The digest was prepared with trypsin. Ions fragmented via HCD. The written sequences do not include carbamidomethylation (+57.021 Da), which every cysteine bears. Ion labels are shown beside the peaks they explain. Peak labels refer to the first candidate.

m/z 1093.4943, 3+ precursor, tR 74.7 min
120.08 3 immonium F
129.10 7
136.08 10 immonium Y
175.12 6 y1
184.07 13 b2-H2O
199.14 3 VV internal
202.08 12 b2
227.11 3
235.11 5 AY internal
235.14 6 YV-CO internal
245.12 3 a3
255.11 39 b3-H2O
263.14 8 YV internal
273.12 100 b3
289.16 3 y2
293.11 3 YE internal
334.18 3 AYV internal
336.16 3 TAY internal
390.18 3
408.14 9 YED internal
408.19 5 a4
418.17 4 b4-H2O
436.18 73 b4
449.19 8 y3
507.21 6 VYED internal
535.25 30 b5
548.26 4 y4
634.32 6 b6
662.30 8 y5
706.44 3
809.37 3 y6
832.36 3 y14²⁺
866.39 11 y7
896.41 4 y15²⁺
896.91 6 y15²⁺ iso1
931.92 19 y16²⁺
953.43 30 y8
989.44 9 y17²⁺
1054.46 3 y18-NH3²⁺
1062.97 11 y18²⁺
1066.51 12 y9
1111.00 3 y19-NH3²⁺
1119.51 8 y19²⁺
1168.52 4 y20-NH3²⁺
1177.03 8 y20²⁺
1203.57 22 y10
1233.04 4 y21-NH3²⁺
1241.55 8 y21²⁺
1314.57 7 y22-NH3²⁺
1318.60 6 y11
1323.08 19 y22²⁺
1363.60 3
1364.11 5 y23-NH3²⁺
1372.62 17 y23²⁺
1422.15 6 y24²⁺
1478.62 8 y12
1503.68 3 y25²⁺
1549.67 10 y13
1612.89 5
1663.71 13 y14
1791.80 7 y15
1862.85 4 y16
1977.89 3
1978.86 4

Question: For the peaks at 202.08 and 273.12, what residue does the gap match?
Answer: Taking the difference yields 71.04, in agreement with alanine (A), residue mass 71.04.

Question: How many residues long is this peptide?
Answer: Peptide length = 28 residues.

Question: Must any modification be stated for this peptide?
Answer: Yes, specifically carbamylation on the N-terminus.

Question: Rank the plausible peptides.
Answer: [Carbamyl]-GTAYVVYEDIFDAKNACDHLSGFNVCNR
ID confidence: 0.99